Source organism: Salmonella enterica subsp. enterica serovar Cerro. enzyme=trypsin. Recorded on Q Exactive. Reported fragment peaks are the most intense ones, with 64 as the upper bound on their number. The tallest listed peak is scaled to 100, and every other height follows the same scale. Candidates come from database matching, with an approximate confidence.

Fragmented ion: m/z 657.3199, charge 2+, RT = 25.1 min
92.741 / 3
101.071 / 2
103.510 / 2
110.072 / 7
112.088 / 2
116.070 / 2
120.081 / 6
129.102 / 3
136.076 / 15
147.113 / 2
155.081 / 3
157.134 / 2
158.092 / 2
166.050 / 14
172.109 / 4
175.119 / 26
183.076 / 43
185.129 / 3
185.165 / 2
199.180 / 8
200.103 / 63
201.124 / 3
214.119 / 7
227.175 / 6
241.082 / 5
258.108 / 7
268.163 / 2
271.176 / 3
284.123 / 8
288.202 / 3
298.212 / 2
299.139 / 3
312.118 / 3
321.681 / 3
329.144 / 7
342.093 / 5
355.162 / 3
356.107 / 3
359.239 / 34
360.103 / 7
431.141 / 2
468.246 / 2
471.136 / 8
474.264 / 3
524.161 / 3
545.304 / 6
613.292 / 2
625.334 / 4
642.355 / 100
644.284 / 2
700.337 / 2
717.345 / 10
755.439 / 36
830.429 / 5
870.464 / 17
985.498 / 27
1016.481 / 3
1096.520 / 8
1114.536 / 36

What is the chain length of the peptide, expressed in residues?
12 residues long.

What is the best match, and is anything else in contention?
AQEDDLPADALR
P(correct): 0.99

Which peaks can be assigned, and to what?
- Imm-Q, 101.07
- Imm-R-NH3, 112.09
- int. AL-CO, 157.13
- y1-NH3, 158.09
- a2, 172.11
- y1, 175.12
- b2-NH3, 183.08
- int. AL, 185.13
- b2, 200.10
- int. QE, 258.11
- y2-NH3, 271.18
- int. PAD, 284.12
- y2, 288.20
- b3-NH3, 312.12
- y6^2, 321.68
- b3, 329.14
- int. EDD-H2O, 342.09
- int. PADA, 355.16
- y3, 359.24
- int. EDD, 360.10
- int. PADAL, 468.25
- y4, 474.26
- y5, 545.30
- y11-NH3^2, 613.29
- y6-NH3, 625.33
- y6, 642.36
- y7, 755.44
- y8, 870.46
- y9, 985.50
- y10-H2O, 1096.52
- y10, 1114.54